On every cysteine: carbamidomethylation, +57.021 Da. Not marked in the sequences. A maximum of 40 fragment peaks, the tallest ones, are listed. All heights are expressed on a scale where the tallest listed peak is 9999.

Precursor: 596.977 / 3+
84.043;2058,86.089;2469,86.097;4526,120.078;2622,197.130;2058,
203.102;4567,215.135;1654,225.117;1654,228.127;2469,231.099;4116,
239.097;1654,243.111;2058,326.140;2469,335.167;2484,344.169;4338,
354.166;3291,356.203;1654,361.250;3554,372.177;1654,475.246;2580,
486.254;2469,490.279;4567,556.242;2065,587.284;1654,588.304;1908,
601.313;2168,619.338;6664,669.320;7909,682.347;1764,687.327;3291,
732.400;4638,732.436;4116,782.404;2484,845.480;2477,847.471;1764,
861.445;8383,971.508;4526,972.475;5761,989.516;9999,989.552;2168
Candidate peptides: {"TELNQTIQELEETLK": "99%"}
Molecular formula: C76H129N19O30
Monoisotopic mass: 1787.9153 Da
Bonds covered: 8 of 14
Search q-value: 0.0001
From protein: Homer protein homolog 1 (HOMER1, Q86YM7)
Organism: Homo sapiens
Labelled peaks:
  84.043 imm E-H2O
  86.097 imm L/I
  203.102 a2
  231.099 b2
  354.166 int(ELE-H2O)
  361.250 y3
  372.177 int(ELE)
  486.254 y8-H2O 2+
  490.279 y4
  601.313 y5-H2O
  619.338 y5
  669.320 b6-H2O
  687.327 b6
  732.400 y6
  782.404 b7-H2O
  861.445 y7
  971.508 y8-H2O
  972.475 y8-NH3
  989.516 y8

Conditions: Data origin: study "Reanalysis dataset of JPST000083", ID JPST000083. Source species: Homo sapiens. Recorded for this sample: strain: 414C2 induced pluripotent stem cell line; material: cells. Digestion protease: trypsin. The measurements were made on TripleTOF 5600.